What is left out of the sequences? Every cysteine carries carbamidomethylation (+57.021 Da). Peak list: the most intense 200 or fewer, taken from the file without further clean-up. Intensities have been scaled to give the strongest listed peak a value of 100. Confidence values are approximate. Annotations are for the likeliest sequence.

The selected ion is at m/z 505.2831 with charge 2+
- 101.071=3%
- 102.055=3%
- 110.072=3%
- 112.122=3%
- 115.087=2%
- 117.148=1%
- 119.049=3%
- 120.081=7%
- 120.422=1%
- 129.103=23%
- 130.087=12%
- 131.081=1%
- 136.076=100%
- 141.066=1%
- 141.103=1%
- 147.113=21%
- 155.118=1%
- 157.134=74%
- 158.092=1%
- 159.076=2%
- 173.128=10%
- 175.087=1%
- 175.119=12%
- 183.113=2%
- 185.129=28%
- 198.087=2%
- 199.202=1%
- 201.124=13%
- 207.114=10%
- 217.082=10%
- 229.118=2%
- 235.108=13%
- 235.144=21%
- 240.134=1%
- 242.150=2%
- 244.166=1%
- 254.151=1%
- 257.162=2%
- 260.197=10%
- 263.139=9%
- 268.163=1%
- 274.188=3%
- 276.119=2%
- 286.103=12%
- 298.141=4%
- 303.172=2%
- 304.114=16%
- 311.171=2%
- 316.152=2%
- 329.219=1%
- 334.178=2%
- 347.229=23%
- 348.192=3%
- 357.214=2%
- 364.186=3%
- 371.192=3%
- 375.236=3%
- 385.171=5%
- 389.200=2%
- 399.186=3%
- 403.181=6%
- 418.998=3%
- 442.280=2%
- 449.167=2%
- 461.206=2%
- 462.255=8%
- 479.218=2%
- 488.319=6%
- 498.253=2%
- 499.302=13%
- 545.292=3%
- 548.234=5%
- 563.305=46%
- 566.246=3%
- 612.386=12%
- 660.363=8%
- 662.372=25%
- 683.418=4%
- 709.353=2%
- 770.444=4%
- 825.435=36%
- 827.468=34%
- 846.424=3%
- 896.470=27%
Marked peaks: 147.113 y1 +K | 260.197 y2 +I | 347.229 y3 +S | 462.255 y4 +D | 563.305 y5 +T | 662.372 y6 +V | 825.435 y7 +Y | 896.470 y8 +A | 185.129 b2 +IA | 348.192 b3 +Y | 129.103 y1-H2O | 130.087 y1-NH3 | 329.219 y3-H2O | 545.292 y5-H2O | 157.134 a2 | 173.128 int VT-CO | 183.113 int VT-H2O | 201.124 int VT | 207.114 int AY-CO | 217.082 int TD | 235.108 int AY | 235.144 int YV-CO | 263.139 int YV | 286.103 int TDS-H2O | 298.141 int VTD-H2O | 304.114 int TDS | 316.152 int VTD | 334.178 int AYV | 364.186 int YVT | 403.181 int VTDS | 136.076 immonium Y
Leading candidate: IAYVTDSIK - 0.99
PTMs: none | Chemical formula: C46H76N10O15 | Calculated mass: 1008.5492 Da | Precursor mass error: +2.5 ppm | Intensity explained: 75% | Bond coverage: 8 of 8 | Protein: Uncharacterized protein (TPE_1098, S6A8C6) | Measured neutral mass: 1008.552 Da

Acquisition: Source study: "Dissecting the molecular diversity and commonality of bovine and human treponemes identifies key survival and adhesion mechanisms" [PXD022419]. Protease for the digest: trypsin. For these measurements the instrument was Q Exactive.